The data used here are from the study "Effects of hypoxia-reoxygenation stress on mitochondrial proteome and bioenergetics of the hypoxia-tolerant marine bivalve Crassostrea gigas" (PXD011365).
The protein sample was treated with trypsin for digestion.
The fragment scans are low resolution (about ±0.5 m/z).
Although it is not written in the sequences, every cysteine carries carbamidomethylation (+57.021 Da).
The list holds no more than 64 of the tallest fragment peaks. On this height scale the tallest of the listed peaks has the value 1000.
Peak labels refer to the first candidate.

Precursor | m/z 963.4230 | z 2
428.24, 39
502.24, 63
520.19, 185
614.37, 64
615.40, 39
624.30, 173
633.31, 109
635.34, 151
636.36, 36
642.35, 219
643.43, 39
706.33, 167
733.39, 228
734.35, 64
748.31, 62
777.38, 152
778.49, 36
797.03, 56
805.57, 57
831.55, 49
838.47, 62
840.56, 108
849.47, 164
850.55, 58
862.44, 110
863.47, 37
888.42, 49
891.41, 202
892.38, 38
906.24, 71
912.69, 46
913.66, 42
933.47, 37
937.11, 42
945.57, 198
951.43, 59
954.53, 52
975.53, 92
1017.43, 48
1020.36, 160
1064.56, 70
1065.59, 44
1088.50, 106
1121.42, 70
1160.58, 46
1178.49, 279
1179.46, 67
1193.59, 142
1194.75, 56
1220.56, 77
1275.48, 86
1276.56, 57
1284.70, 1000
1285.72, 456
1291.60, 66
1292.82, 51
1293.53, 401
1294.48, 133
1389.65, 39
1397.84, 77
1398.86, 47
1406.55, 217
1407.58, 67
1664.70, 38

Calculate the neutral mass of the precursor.
It comes to 1924.831 Da, via (m/z − 1.00728) × 2.

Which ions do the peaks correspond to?
635.34 [y5], 706.33 [y6 +A], 891.41 [y8 +NA], 1020.36 [y9 +E], 1121.42 [y10 +T], 1178.49 [y11 +G], 1293.53 [y12 +D], 1406.55 [y13 +I], 849.47 [y16 2+ +SGF], 633.31 [b6], 748.31 [b7 +D], 1220.56 [b12], 1291.60 [b13 +A], 1664.70 [b16 +DEE], 1160.58 [y11-H2O], 1275.48 [y12-H2O], 840.56 [y16-H2O 2+], 888.42 [b9-H2O], 1017.43 [b10-H2O], 520.19 [y4 or b5], 777.38 [y7 or a8], 954.53 [p-H2O 2+], 636.36 [y5 iso1], 892.38 [y8 iso1], 1179.46 [y11 iso1], 1294.48 [y12 iso1], 1407.58 [y13 iso1]

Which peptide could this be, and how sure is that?
DLSGFIDGTENAADEESR, 0.99

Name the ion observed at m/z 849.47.
What appears at m/z 849.47 is y16 2+, namely the last 16 residues (SGFIDGTENAADEESR), charge 2+.

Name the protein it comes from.
Deferrochelatase/peroxidase YfeX (A0A8W8IQC9), residues 211 to 228 (shared; other genes: 9).

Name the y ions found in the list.
y5, y6, y8, y9, y10, y11, y12, y13 and y16.

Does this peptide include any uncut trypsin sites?
No site was missed.